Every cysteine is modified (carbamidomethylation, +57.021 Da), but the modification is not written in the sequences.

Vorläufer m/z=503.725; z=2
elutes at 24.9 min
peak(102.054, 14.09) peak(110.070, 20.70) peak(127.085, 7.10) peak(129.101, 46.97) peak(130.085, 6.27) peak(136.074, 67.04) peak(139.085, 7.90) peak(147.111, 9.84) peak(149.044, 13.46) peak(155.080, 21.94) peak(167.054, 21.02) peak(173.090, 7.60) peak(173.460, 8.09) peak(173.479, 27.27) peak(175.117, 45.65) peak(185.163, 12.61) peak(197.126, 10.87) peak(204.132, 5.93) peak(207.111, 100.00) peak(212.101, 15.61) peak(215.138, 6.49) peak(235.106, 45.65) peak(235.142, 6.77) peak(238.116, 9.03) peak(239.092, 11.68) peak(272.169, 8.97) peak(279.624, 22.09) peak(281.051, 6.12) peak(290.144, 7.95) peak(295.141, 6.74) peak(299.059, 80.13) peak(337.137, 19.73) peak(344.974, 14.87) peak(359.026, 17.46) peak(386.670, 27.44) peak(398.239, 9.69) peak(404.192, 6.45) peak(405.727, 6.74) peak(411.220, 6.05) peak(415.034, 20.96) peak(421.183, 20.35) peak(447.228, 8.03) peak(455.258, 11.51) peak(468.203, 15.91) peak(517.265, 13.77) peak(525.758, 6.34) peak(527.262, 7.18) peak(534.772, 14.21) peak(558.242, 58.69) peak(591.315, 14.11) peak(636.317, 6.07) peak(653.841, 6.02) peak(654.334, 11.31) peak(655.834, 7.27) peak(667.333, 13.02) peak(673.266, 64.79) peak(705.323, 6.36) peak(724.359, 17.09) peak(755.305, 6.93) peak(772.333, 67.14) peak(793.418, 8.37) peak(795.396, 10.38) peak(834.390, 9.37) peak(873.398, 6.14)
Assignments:
y(1): 175.117
y(2): 290.144
y(3): 421.183
y(4): 558.242
y(4) 2+: 279.624
y(5): 673.266
y(5) 2+: 337.137
y(6): 772.333
y(6) 2+: 386.670
y(7) 2+: 468.203
b(2): 235.106
y(6)-NH3: 755.305
a(2): 207.111
immonium H: 110.070
immonium Y: 136.074
Rank 1: AYVDHMDR, very high, 99%
Backbone bonds with an ion: 7 of 7
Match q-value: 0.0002
Protein's organism: Labeo rohita
Measured neutral mass: 1005.435 Da
Order not fixed by the main ion series: none

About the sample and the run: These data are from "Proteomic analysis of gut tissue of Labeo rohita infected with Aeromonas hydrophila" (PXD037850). Derived from Labeo rohita. Sample details: material: intestine tissue; treatment: vehicle (PBS injection); time: 48 hours post infection. The digestion used trypsin. The measurements used Orbitrap Fusion as the mass spectrometer and HCD for fragmentation.